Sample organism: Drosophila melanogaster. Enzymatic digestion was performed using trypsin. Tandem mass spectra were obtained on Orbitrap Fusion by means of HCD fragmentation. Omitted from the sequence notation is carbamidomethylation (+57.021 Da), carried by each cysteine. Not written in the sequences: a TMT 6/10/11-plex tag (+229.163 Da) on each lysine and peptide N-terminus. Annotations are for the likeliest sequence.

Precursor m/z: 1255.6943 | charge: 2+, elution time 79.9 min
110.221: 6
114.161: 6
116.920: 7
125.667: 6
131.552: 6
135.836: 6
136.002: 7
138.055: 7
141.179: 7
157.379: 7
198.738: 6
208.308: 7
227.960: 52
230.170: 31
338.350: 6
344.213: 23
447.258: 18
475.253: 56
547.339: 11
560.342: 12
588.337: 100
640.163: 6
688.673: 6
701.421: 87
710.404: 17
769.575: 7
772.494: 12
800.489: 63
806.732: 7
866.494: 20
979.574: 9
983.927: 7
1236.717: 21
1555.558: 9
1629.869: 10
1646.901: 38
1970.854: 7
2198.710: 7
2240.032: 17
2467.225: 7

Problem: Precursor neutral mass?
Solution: 2509.374 Da. Working: subtract the proton mass 1.00728 from the m/z, then multiply by 2.

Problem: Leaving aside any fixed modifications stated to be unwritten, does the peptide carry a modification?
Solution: Yes, as follows: oxidation on M8.

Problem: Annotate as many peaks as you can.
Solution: whole tag = 230.170 | b1 = 344.213 | a2 = 447.258 | b2 = 475.253 | y3 = 547.339 | a3 = 560.342 | b3 = 588.337 | b4 = 701.421 | y4 = 710.404 | a5 = 772.494 | b5 = 800.489 | y6 = 866.494 | y7 = 979.574 | y10 = 1236.717 | y14-CH4SO = 1646.901

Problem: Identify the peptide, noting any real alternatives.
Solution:
  NMIIVPEM[Oxidation]TGSIIGVYNGK (0.99)

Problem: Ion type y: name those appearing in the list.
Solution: y3, y4, y6, y7 and y10.

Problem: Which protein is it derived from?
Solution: 40S ribosomal protein S15 (RpS15, Q7JZW2), residues 85 to 103.

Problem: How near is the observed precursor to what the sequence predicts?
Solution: The m/z should be 1255.6918 in theory, so the error is +2.0 ppm.

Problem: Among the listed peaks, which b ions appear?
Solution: b1, b2, b3, b4 and b5.